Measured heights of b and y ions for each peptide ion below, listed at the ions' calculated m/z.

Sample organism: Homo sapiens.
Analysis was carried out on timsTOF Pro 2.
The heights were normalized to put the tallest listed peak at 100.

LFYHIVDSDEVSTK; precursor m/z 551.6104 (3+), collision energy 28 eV
(880.389,100) "y8"
(1092.542,78) "y10"
(615.304,76) "y11++"
(888.461,73) "b7"
(563.304,64) "y5"
(770.370,58) "y13++"
(335.193,56) "y3"
(1229.601,41) "y11"
(261.160,36) "b2"
(678.330,24) "y6"
(979.458,22) "y9"
(561.282,19) "b4"
(765.362,19) "y7"

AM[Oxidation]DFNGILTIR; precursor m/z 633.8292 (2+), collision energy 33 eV
(672.440,100) "y6"
(389.251,86) "y3"
(1048.579,80) "y9"
(502.335,61) "y4"
(334.107,52) "b3"
(615.419,48) "y5"
(595.218,44) "b5"
(219.080,42) "b2"
(933.552,26) "y8"
(481.175,24) "b4"
(765.324,24) "b7"
(786.483,13) "y7"

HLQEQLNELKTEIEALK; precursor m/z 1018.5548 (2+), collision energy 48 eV
(863.437,100) "b7"
(331.234,75) "y3"
(508.251,74) "b4"
(460.277,72) "y4"
(1044.630,68) "y9"
(1105.564,58) "b9"
(702.403,40) "y6"
(803.451,35) "y7"
(1287.715,20) "y11"
(636.310,18) "b5"
(992.480,18) "b8"
(749.394,17) "b6"
(573.361,15) "y5"
(1400.800,15) "y12"

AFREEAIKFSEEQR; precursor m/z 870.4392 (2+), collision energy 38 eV
(1437.701,100) "b12"
(945.515,90) "b8"
(432.220,72) "y3"
(1365.664,56) "y11"
(504.257,50) "b4"
(704.336,44) "b6"
(817.420,22) "b7"
(923.458,22) "y7"

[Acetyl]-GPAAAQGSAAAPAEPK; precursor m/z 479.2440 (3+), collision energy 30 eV
(538.262,100) "b6"
(410.203,69) "b5"
(244.166,43) "y2"
(373.208,43) "y3"
(549.283,39) "y12++"
(682.315,25) "b8"
(754.409,12) "y8"
(620.320,9) "y14++"

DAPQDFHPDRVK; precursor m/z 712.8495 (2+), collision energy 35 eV
(614.362,100) "y5"
(674.278,26) "b6"
(751.421,24) "y6"
(898.489,22) "y7"
(811.337,18) "b7"
(1238.628,15) "y10"
(1179.518,12) "b10"
(1013.516,11) "y8"
(517.309,8) "y4"
(1141.575,8) "y9"
(402.282,7) "y3"
(1278.586,7) "b11"
(412.183,5) "b4"
(527.210,4) "b5"

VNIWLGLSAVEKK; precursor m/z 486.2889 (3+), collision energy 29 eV
(574.356,100) "y5"
(404.250,64) "y3"
(831.493,56) "y8"
(513.282,46) "b4"
(774.472,46) "y7"
(944.578,46) "y9"
(661.388,40) "y6"
(416.250,39) "y8++"
(275.208,36) "y2"
(387.740,33) "y7++"
(679.396,24) "y12++"
(327.203,22) "b3"
(503.319,22) "y4"
(683.388,22) "b6"
(626.366,20) "b5"
(1130.657,15) "y10"
(796.472,13) "b7"

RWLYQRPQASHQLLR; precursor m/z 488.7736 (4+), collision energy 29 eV
(529.346,100) "y4"
(401.287,79) "y3"
(288.203,69) "y2"
(619.335,56) "b4"
(643.841,56) "b10++"
(333.706,54) "y5++"
(1286.675,45) "b10"
(456.272,43) "b3"
(525.296,37) "y9++"
(952.532,32) "y8"
(343.188,29) "b2"
(600.325,27) "b9++"
(564.807,25) "b8++"
(452.251,24) "b6++"
(898.489,24) "y14++"
(666.405,16) "y5"
(500.777,16) "b7++"
(1049.585,15) "y9"
(753.437,8) "y6"
(712.371,6) "b11++"
(747.394,6) "b5"

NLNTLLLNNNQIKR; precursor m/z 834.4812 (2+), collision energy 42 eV
(303.214,100) "y2"
(443.225,99) "b4"
(1112.653,99) "y9"
(999.569,71) "y8"
(1225.738,68) "y10"
(1124.606,66) "b10"
(556.309,63) "b5"
(886.485,63) "y7"
(772.442,62) "y6"
(658.399,60) "y5"
(896.520,54) "b8"
(228.134,40) "b2"
(1010.563,40) "b9"
(342.177,38) "b3"
(669.393,27) "b6"
(1326.785,26) "y11"
(416.298,23) "y3"
(1252.664,12) "b11"
(1440.828,11) "y12"

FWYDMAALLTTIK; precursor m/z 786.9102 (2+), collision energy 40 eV
(334.155,100) "b2"
(462.292,51) "y4"
(961.575,45) "y9"
(361.245,40) "y3"
(612.245,29) "b4"
(1239.665,26) "y11"
(759.497,25) "y7"
(575.376,14) "y5"
(1425.745,14) "y12"
(830.535,12) "y8"

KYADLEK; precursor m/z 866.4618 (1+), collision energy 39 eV
(720.356,100) "b6"
(591.314,63) "b5"
(478.230,59) "b4"
(389.239,35) "y3"
(575.304,17) "y5"
(504.266,9) "y4"
(738.367,9) "y6"